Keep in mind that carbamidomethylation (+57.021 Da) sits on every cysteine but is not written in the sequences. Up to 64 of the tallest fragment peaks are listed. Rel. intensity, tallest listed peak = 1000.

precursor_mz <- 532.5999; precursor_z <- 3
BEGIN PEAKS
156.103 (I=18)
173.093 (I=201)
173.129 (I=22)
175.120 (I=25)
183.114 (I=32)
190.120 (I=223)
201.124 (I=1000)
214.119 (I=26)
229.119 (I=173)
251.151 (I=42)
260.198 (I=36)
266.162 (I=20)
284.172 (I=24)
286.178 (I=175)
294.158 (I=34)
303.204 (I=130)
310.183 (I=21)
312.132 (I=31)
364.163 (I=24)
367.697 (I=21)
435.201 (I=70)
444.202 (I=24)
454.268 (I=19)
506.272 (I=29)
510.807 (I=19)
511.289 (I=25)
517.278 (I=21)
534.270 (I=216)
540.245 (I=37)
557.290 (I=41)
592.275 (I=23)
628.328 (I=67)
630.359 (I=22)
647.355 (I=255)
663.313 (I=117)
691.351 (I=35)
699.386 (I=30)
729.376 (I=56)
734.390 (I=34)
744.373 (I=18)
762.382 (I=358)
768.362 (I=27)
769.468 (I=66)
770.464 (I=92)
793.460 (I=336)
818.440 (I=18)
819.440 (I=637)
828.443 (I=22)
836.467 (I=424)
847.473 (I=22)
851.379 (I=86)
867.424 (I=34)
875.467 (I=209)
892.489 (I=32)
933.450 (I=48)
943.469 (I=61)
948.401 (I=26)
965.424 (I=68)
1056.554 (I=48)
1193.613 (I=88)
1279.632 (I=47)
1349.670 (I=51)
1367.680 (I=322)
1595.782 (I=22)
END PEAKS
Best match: DISSHLDVTALCHK [confident, 99%]
Mods: only the fixed ones | Calculated monoisotopic mass: 1594.7773 Da | Error: +0.3 ppm | Intensity explained: 35% | From protein: cGMP-specific 3',5'-cyclic phosphodiesterase (PDE5A, O76074) | Position in protein: 158-171 | Precursor neutral mass: 1594.778 Da
Annotated peaks:
201.124 a2
229.119 b2
266.162 y2-18
284.172 y2
286.178 int TAL
312.132 int SSH
444.202 y3
540.245 b5
557.290 y4
628.328 y5
729.376 y6
768.362 b7
828.443 y7
867.424 b8
943.469 y8
1056.554 y9
1193.613 y10
1349.670 y12-18
1367.680 y12
1595.782 p

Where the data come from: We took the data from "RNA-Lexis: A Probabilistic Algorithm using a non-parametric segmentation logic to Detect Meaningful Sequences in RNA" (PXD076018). Sample source (organism): Homo sapiens. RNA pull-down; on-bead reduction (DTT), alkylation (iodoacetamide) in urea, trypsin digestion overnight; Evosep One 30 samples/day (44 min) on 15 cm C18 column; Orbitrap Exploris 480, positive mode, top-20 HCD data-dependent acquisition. The sample was digested using trypsin. The measurements were made on Orbitrap Exploris 480. Note that fragments of known charge are reported as if singly charged.